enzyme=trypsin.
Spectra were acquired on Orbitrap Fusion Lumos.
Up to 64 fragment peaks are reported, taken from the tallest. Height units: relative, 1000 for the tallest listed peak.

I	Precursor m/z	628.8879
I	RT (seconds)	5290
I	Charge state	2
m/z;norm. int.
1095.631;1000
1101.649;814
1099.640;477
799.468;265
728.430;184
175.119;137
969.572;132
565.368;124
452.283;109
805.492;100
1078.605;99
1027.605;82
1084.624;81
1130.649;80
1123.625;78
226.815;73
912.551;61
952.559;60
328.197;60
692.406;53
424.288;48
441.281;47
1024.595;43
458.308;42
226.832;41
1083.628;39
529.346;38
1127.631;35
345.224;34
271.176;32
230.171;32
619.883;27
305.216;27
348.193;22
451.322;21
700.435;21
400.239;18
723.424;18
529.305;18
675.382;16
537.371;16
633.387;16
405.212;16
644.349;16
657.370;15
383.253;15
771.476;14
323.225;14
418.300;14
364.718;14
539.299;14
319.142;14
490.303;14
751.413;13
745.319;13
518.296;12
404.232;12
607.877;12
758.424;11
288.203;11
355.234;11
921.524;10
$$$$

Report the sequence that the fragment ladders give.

Precursor m/z 628.8879, charge 2+, neutral mass 1255.761 Da.

From a start of water plus a proton (19.018), the y ions read from the C-terminal end:
y1 175.119: +156.101 = R
y2 288.203: +113.084 = L/I
y3 345.224: +57.021 = G
y4 458.308: +113.084 = L/I
y5 529.346: +71.038 = A
y6 692.406: +163.060 = Y
y7 805.492: +113.086 = L/I
Remainder from the last y ion to MH+: 451.28 = F with the terminal +304.21

b series, N-terminal residue first, counted from a proton (1.007):
b1 452.283: +451.276 = F with the terminal +304.21
b2 565.368: +113.085 = L/I
b3 728.430: +163.062 = Y
b4 799.468: +71.038 = A
b5 912.551: +113.083 = L/I
b6 969.572: +57.021 = G
Subtracting water and the last b ion from MH+: 269.19 = perhaps L/I + R (order unknown)

The matching sequence is (+304.21)-FLYALGIR, which has a calculated mass of 1255.761 Da. The ladders do not distinguish L from I.

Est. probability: 99%
Annotation:
m/z 175.12: y1
m/z 271.18: y2-NH3
m/z 288.20: y2
m/z 305.22: intact tag
m/z 328.20: y3-NH3
m/z 345.22: y3
m/z 348.19: internal LYA
m/z 355.23: internal ALGI
m/z 405.21: internal YALG
m/z 424.29: a1
m/z 441.28: y4-NH3
m/z 452.28: b1
m/z 458.31: y4
m/z 529.35: y5
m/z 537.37: a2
m/z 565.37: b2
m/z 619.88: parent-H2O++
m/z 675.38: y6-NH3
m/z 692.41: y6
m/z 700.44: a3
m/z 728.43: b3
m/z 771.48: a4
m/z 799.47: b4
m/z 805.49: y7
m/z 912.55: b5
m/z 969.57: b6